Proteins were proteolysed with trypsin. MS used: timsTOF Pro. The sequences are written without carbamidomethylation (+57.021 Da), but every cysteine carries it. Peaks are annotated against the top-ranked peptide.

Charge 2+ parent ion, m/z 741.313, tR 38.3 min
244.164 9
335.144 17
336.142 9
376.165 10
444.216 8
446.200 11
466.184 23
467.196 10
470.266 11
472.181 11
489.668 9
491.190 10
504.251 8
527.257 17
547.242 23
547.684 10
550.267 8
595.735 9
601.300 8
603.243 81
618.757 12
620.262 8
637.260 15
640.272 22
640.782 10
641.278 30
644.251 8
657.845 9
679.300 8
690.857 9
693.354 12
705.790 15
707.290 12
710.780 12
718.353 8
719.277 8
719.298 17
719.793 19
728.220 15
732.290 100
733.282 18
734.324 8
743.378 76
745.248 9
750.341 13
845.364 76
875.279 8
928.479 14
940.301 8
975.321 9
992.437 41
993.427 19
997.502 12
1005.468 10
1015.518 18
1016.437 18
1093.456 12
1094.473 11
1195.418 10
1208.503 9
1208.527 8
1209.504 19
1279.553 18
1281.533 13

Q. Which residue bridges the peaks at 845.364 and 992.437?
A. The spacing comes out at 147.073. That corresponds to phenylalanine (F), residue mass 147.068.

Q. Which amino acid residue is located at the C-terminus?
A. Arginine, symbol R.

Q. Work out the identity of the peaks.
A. {"335.14": "y2 +CR", "466.18": "y3 +M", "603.24": "y4 +H", "732.29": "y5 +E", "845.36": "y6 +L", "992.44": "y7 +F", "547.24": "y8^2 +T", "1208.53": "y9 +D", "1279.55": "y10 +A", "640.27": "y10^2", "705.79": "y11^2 +M", "637.26": "b6", "750.34": "b7 +L", "1016.44": "b9 +EH", "472.18": "b5-H2O", "527.26": "int. FLEH"}

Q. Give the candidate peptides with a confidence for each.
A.
#1 AMADTFLEHMCR (confidence 99%)

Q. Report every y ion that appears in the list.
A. y2, y3, y4, y5, y6, y7, y8, y9, y10 and y11.

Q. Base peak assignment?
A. The ion y5 gives the peak at m/z 732.290; it corresponds to the last 5 residues (EHMCR), charge 1+.